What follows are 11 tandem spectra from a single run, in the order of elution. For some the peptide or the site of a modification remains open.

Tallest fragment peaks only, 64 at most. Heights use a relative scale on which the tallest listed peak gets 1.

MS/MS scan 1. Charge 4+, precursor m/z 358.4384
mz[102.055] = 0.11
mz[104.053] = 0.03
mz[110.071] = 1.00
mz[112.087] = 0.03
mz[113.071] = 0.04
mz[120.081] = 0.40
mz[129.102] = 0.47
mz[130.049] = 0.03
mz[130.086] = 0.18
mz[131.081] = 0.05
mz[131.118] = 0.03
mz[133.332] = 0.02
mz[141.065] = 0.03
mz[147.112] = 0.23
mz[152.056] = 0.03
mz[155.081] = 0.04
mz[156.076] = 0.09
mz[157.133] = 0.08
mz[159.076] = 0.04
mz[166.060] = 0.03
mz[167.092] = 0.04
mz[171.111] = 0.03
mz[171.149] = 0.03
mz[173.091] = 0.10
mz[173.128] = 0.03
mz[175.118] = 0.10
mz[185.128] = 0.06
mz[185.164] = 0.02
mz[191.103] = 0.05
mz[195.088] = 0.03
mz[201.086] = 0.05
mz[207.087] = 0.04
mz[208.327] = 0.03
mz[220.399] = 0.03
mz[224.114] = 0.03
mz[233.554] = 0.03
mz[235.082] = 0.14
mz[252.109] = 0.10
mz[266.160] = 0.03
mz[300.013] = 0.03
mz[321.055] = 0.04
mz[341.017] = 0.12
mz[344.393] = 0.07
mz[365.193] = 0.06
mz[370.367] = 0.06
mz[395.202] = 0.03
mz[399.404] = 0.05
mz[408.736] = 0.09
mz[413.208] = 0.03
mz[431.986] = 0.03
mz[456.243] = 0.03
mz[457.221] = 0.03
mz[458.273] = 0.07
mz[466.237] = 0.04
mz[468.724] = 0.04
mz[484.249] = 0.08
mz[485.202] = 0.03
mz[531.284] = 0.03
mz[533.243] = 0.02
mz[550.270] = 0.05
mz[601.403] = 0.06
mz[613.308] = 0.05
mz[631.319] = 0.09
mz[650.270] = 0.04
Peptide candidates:
- INHLQGHFAEHK [fairly high, 85%]
Precursor error: +2.1 ppm; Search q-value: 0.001; Order taken from the database: I1-H3, L4-H7, E10-H11
Fragment ions: [(102.06, "E immonium"), (110.07, "H immonium"), (120.08, "F immonium"), (129.10, "y1-18"), (130.09, "y1-17"), (147.11, "y1"), (167.09, "internal GH-28"), (173.09, "internal AE-28"), (195.09, "internal GH"), (201.09, "internal AE"), (224.11, "internal NH-28"), (252.11, "internal NH"), (266.16, "y2-18"), (365.19, "b3"), (395.20, "y3-18"), (413.21, "y3"), (466.24, "y4-18"), (468.72, "y8-17^2+"), (484.25, "y4"), (613.31, "y5-18"), (631.32, "y5")]

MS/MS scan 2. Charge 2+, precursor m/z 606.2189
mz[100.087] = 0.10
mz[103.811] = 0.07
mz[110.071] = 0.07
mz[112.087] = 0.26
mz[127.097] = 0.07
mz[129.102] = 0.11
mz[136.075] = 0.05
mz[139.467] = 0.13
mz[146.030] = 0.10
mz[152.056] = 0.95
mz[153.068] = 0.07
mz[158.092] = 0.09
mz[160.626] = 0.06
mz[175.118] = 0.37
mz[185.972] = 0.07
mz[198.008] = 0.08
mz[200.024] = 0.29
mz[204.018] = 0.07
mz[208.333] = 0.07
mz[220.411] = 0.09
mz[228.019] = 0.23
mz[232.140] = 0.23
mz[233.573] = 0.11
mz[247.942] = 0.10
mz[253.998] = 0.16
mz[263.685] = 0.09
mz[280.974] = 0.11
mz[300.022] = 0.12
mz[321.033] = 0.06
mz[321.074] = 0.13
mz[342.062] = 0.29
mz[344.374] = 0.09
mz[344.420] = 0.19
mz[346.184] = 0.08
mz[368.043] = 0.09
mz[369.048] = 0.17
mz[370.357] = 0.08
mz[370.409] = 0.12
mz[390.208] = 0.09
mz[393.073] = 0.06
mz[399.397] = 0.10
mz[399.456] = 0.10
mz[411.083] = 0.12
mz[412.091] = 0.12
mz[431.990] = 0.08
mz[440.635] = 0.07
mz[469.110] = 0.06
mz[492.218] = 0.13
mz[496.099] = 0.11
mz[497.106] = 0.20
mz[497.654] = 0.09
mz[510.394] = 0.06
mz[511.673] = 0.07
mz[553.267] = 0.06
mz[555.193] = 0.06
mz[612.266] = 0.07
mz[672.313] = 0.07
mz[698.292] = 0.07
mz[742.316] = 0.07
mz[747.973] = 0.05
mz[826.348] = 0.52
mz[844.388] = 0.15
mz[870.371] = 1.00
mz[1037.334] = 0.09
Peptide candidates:
- AENQYYGTGR, carrying an iron(III) ion in place of three protons (+52.911 Da) at an undetermined site [fairly high, 90%]
Fragment ions: [(112.09, "R-17 immonium"), (136.08, "Y immonium"), (158.09, "y1-17"), (175.12, "y1"), (232.14, "y2"), (254.00, "b2"), (368.04, "b3"), (390.21, "y4"), (496.10, "b4"), (553.27, "y5"), (844.39, "y7"), (1037.33, "b9")]

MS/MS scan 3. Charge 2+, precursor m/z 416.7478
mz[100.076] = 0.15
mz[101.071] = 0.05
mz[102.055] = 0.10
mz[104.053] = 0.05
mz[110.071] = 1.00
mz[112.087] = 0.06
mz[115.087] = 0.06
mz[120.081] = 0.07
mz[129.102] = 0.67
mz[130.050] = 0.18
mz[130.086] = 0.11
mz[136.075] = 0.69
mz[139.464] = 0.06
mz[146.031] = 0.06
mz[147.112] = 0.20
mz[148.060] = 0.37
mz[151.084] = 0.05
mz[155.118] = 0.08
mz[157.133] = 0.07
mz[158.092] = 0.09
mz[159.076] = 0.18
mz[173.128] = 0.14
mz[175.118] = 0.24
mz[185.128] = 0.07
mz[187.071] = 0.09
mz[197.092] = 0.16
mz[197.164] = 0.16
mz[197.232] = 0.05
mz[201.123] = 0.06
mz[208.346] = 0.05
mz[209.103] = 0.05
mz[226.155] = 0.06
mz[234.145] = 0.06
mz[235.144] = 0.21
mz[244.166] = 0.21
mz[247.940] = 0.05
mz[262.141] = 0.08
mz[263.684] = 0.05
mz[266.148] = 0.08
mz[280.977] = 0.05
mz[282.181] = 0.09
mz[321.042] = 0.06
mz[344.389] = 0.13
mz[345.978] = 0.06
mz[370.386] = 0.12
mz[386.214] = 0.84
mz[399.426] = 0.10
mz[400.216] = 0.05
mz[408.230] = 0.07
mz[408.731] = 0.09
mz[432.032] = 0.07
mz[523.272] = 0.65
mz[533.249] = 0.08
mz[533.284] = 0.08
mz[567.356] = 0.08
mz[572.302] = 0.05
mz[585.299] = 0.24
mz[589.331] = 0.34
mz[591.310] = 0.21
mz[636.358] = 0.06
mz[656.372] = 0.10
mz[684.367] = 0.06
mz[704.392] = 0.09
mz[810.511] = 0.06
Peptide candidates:
- KILPDPK plus a sodium ion in place of a proton (+21.982 Da), site not determined [low, 40%]
Fragment ions: [(129.10, "y1-18"), (130.09, "y1-17"), (147.11, "y1"), (226.16, "y2-18"), (244.17, "y2"), (408.23, "precursor-17^2+"), (572.30, "b5-17"), (589.33, "b5"), (591.31, "y5"), (704.39, "y6")]

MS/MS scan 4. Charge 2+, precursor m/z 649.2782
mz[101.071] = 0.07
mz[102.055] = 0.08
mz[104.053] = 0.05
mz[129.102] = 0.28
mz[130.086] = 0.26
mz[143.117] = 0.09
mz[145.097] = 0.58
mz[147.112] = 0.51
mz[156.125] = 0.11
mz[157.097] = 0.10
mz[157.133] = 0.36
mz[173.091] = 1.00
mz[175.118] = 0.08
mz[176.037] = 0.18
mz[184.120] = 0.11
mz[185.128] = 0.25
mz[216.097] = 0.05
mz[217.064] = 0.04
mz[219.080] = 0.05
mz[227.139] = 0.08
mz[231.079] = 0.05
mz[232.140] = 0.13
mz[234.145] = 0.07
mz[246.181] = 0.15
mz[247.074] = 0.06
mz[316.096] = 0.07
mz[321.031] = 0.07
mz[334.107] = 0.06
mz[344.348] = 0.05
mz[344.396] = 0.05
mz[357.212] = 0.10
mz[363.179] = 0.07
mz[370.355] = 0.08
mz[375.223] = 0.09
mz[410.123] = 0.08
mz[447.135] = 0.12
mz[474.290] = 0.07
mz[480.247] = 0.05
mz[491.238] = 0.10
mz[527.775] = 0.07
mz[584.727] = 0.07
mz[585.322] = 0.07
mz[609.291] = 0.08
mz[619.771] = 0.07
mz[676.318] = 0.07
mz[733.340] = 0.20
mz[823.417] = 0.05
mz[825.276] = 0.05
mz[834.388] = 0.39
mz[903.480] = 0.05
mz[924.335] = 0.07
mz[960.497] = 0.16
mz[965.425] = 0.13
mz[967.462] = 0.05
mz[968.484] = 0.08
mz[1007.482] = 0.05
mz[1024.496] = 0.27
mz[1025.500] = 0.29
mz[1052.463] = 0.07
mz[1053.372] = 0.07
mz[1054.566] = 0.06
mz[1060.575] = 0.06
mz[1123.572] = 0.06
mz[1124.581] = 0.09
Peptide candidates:
- ALEEAGAEVEVK + an iron(III) ion in place of three protons (+52.911 Da) (site open) [low, 40%]
Fragment ions: [(102.06, "E immonium"), (129.10, "y1-18"), (130.09, "y1-17"), (147.11, "y1"), (157.13, "a2"), (185.13, "b2"), (246.18, "y2"), (357.21, "y3-18"), (375.22, "y3"), (474.29, "y4"), (585.32, "y5-18")]

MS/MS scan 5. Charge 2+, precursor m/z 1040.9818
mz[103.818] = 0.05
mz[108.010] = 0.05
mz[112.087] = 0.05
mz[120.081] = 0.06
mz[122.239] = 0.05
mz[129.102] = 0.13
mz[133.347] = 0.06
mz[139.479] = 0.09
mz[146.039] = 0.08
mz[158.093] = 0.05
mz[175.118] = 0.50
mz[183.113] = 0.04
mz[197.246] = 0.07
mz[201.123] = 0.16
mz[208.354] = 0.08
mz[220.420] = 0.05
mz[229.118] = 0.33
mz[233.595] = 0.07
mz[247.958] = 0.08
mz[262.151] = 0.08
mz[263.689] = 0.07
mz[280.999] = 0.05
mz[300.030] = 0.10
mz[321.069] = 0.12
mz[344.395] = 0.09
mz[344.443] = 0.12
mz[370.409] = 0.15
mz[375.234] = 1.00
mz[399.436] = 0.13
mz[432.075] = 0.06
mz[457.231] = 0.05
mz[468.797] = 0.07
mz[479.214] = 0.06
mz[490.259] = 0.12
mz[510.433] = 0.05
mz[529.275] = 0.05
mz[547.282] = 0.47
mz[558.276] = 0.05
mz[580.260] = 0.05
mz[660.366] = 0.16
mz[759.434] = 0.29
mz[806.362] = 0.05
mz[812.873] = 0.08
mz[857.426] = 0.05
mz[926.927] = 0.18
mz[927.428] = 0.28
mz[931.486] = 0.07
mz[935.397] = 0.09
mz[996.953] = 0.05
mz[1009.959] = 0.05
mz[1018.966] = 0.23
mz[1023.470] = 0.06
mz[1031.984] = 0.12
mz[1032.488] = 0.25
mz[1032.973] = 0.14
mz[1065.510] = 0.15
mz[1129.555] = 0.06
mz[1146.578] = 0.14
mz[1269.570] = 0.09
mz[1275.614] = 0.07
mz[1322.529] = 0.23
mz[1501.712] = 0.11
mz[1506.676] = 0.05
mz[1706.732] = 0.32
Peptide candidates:
- VEVETPEENTGDVIGDLSR and a sodium ion in place of a proton (+21.982 Da), position not fixed by the fragments [fairly high, 90%]
Fragment ions: [(112.09, "R-17 immonium"), (158.09, "y1-17"), (175.12, "y1"), (201.12, "a2"), (229.12, "b2"), (262.15, "y2"), (375.23, "y3"), (479.21, "b4"), (490.26, "y4"), (529.28, "y5-18"), (547.28, "y5"), (580.26, "b5"), (660.37, "y6"), (759.43, "y7"), (806.36, "b7"), (857.43, "y8-17"), (926.93, "y17^2+"), (927.43, "y17^2+ 13C"), (931.49, "y9"), (935.40, "b8"), (1031.98, "precursor-18^2+"), (1032.49, "precursor-18^2+ 13C"), (1129.56, "y11-17"), (1146.58, "y11"), (1275.61, "y12"), (1322.53, "b12"), (1501.71, "y14"), (1706.73, "b16")]

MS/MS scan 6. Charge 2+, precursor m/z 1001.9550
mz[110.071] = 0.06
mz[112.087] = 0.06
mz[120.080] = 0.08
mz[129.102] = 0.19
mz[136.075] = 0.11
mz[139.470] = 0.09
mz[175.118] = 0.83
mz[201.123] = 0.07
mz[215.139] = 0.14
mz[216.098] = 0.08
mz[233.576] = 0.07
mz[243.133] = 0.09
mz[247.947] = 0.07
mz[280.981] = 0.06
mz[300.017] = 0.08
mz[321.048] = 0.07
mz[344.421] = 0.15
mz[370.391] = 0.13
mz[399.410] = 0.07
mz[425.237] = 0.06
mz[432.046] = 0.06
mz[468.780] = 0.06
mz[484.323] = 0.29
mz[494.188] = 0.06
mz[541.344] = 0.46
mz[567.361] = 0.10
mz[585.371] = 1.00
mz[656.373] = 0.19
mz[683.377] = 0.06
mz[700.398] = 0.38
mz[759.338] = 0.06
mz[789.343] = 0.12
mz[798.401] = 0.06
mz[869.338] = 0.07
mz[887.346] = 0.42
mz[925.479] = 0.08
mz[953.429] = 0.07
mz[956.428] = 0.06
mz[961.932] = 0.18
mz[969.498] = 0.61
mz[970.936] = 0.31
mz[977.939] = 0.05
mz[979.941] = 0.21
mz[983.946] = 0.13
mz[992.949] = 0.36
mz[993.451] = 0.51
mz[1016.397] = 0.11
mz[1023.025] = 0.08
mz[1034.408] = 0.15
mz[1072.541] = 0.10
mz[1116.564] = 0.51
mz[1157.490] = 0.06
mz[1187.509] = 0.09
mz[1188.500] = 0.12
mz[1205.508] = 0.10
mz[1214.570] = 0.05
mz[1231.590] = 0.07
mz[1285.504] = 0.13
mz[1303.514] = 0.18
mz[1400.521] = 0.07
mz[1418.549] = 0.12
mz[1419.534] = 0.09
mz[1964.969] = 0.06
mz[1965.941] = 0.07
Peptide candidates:
- ELLSQYDFPGDDTPIVR + a calcium ion in place of two protons (+37.947 Da) (site open) [fairly high, 90%]
Fragment ions: [(112.09, "R-17 immonium"), (120.08, "F immonium"), (136.08, "Y immonium"), (175.12, "y1"), (201.12, "internal LS"), (215.14, "a2"), (216.10, "internal SQ"), (243.13, "b2"), (425.24, "b4-18"), (484.32, "y4"), (567.36, "y5-18"), (585.37, "y5"), (683.38, "y6-17"), (700.40, "y6"), (798.40, "y7-17"), (869.34, "b7-18"), (887.35, "b7"), (969.50, "y9"), (992.95, "precursor-18^2+"), (993.45, "precursor-17^2+"), (1016.40, "b8-18"), (1034.41, "b8"), (1116.56, "y10"), (1188.50, "b10"), (1285.50, "b11-18"), (1303.51, "b11"), (1400.52, "b12-18"), (1418.55, "b12")]

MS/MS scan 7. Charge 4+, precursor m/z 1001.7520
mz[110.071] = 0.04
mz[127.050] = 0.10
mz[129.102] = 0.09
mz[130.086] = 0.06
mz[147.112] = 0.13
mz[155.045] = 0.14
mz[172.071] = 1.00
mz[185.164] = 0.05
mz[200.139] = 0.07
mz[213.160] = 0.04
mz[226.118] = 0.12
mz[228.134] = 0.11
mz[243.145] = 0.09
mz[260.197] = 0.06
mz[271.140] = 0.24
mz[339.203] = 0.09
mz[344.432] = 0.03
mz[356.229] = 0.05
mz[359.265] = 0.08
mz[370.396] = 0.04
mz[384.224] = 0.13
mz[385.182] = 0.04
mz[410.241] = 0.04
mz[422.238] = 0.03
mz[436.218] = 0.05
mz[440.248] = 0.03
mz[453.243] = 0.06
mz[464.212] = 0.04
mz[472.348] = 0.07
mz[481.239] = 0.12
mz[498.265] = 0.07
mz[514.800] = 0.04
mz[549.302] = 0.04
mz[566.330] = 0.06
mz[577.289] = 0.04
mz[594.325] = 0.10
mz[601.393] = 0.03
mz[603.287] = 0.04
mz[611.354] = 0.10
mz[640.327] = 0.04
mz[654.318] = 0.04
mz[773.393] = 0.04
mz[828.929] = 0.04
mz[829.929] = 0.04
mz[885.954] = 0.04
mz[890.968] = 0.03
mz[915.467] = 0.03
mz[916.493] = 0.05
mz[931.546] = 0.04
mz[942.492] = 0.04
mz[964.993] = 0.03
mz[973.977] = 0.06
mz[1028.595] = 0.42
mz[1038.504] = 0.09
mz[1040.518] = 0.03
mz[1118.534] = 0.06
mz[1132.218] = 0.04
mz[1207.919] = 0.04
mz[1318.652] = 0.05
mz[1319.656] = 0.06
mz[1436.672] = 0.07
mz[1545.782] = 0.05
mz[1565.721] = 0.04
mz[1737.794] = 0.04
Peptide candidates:
- GNVINLSLGFSHPVDHQLPAGITAEC[+305.0682]PTQTEIVLK [low, 40%]
Fragment ions: [(110.07, "H immonium"), (129.10, "y1-18"), (130.09, "y1-17"), (147.11, "y1"), (155.05, "b2-17"), (172.07, "b2"), (185.16, "internal VI-28"), (200.14, "internal IN-28"), (213.16, "internal VI"), (226.12, "internal PAG"), (228.13, "internal IN"), (243.15, "a3"), (260.20, "y2"), (271.14, "b3"), (339.20, "internal QLP"), (356.23, "a4"), (359.27, "y3"), (384.22, "b4"), (410.24, "internal QLPA"), (440.25, "internal PAGIT"), (472.35, "y4"), (481.24, "b5-17"), (498.27, "b5"), (514.80, "y9^2+"), (594.33, "b6-17"), (601.39, "y5"), (611.35, "b6"), (931.55, "y8"), (964.99, "b18^2+"), (1028.60, "y9"), (1038.50, "y17^2+"), (1040.52, "b20-17^2+"), (1319.66, "b13-17"), (1436.67, "y10"), (1565.72, "y11"), (1737.79, "y13")]

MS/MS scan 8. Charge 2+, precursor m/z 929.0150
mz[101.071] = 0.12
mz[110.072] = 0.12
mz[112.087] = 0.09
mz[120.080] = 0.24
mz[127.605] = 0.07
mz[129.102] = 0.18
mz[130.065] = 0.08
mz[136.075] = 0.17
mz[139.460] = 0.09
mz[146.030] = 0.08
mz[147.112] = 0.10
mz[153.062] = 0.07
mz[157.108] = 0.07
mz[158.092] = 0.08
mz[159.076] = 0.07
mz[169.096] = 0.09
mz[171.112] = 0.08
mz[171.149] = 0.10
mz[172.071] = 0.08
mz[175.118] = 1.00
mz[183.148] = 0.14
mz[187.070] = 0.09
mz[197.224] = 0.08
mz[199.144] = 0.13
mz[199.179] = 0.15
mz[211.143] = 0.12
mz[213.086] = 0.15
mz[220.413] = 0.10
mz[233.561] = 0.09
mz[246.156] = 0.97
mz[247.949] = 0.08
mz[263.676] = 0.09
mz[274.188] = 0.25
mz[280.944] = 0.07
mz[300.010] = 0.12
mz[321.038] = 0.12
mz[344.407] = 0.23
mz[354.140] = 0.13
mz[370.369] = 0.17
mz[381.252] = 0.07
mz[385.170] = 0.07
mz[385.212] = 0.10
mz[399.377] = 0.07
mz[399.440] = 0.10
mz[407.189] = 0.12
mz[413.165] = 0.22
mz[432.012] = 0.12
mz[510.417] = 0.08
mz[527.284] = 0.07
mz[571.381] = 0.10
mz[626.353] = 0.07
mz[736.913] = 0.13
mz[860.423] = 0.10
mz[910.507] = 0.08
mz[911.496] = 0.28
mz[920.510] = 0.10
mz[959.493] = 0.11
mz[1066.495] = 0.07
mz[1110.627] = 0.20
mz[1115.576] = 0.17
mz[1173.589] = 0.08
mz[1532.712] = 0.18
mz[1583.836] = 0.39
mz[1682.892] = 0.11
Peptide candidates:
- VVADIAGVPAQINIAEVR + a sodium ion in place of a proton (+21.982 Da) (site open) [low, 40%]
Fragment ions: [(101.07, "Q immonium"), (112.09, "R-17 immonium"), (157.11, "y1-18"), (158.09, "y1-17"), (171.15, "a2"), (175.12, "y1"), (199.14, "b2"), (274.19, "y2"), (385.21, "y3-18"), (407.19, "b4"), (920.51, "precursor-17^2+"), (1110.63, "y10"), (1583.84, "b16"), (1682.89, "b17")]

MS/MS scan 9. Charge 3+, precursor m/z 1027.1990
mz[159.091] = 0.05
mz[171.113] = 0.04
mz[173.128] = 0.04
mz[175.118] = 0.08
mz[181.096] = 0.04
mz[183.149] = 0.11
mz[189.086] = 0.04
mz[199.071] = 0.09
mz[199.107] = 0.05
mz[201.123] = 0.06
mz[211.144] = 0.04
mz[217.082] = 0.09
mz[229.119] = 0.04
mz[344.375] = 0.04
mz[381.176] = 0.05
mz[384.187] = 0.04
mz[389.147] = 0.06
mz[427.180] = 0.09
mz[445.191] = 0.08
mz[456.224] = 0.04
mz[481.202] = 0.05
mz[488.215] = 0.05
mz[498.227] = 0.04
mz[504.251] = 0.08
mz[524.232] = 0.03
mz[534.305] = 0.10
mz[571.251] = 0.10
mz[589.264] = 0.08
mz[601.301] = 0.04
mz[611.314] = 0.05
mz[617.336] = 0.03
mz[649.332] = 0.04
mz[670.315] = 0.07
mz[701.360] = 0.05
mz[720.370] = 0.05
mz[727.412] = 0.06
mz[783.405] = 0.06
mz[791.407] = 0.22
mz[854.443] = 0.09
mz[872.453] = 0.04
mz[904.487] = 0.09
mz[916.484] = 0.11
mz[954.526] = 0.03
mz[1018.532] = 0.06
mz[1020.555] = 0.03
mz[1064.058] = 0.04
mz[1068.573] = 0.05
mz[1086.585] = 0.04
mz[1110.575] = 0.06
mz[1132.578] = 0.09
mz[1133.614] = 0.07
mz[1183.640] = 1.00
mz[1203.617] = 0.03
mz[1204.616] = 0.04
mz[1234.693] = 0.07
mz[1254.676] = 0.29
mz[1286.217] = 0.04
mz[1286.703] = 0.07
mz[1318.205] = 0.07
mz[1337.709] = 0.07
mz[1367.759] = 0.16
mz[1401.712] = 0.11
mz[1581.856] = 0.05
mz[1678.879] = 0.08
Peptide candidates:
- ESIDPIEAVRPAWLTPTANNIAADLM[+15.9949]VR [low, 40%]
Fragment ions: [(159.09, "W immonium"), (175.12, "y1"), (189.09, "a2"), (199.07, "b2-18"), (217.08, "b2"), (384.19, "internal PTAN"), (427.18, "b4-18"), (445.19, "b4"), (498.23, "internal PTANN"), (524.23, "b5-18"), (534.31, "y4"), (611.31, "internal PTANNI"), (649.33, "y5"), (701.36, "y13^2+"), (720.37, "y6"), (727.41, "y7-64"), (791.41, "y7"), (904.49, "y8"), (1018.53, "y9"), (1068.57, "y10-64"), (1110.58, "b10"), (1132.58, "y10"), (1203.62, "y11"), (1204.62, "y22-17^2+"), (1318.21, "y24^2+"), (1337.71, "y13-64"), (1401.71, "y13"), (1678.88, "b15")]

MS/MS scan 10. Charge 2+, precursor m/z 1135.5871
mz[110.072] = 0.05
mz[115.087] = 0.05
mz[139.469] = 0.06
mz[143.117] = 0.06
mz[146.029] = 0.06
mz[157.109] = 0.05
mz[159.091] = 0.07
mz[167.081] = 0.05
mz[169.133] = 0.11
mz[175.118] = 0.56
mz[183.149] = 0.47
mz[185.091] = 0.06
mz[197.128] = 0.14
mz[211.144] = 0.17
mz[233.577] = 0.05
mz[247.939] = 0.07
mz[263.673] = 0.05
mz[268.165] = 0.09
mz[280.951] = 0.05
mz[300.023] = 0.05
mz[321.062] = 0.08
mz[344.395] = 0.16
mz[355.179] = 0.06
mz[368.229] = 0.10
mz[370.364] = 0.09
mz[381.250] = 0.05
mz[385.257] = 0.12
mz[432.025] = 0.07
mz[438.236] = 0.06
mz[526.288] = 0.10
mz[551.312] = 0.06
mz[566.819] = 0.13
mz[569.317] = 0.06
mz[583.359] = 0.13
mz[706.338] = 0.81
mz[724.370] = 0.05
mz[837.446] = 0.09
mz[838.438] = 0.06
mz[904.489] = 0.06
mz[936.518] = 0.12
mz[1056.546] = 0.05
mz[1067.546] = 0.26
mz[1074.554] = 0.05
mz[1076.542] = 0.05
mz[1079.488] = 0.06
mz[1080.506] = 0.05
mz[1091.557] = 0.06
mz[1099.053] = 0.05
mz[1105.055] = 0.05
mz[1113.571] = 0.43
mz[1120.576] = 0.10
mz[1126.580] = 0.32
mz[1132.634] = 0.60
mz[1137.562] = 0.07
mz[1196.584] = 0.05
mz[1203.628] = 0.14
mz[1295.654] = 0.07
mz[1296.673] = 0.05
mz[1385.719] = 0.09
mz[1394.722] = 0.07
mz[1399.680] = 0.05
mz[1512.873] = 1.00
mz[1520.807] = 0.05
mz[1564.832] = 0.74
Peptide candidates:
- ASPSLLDGIVVEYYGTPTPLR, carrying a sodium ion in place of a proton (+21.982 Da) at an undetermined site [fairly high, 90%]
Fragment ions: [(157.11, "y1-18"), (175.12, "y1"), (368.23, "y3-17"), (385.26, "y3"), (438.24, "b5-18"), (551.31, "b6-18"), (583.36, "y5"), (706.34, "b7"), (904.49, "y8"), (1056.55, "y19^2+"), (1067.55, "y9"), (1091.56, "y20-17^2+"), (1126.58, "precursor-18^2+"), (1196.58, "y10"), (1203.63, "b12"), (1295.65, "y11"), (1394.72, "y12"), (1564.83, "y14")]

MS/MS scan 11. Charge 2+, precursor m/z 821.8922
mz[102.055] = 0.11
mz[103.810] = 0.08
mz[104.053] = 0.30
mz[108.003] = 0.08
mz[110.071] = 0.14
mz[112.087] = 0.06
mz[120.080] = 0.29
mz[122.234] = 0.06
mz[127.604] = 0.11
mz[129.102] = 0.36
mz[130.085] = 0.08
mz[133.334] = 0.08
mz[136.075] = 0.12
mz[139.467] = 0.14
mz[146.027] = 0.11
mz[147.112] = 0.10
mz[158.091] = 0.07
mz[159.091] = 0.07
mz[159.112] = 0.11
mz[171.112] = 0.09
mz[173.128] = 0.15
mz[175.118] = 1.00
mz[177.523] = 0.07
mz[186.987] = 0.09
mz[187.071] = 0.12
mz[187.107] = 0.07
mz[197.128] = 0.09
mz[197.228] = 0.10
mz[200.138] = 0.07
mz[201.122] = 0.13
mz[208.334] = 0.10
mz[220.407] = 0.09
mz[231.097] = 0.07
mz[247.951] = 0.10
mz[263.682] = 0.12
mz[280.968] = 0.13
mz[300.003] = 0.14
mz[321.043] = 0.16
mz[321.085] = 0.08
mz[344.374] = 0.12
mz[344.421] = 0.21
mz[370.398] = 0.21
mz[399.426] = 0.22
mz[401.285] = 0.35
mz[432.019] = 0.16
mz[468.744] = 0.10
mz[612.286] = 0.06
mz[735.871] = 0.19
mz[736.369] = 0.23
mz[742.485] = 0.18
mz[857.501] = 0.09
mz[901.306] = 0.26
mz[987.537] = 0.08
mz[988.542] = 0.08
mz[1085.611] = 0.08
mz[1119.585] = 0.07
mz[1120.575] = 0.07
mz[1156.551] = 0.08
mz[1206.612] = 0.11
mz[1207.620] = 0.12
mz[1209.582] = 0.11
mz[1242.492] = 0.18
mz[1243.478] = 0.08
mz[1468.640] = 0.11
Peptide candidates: unidentified

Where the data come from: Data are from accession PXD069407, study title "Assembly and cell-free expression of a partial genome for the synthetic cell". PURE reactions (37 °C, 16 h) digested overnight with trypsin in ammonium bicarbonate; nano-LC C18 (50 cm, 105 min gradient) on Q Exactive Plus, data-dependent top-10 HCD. Protein digestion was performed with trypsin.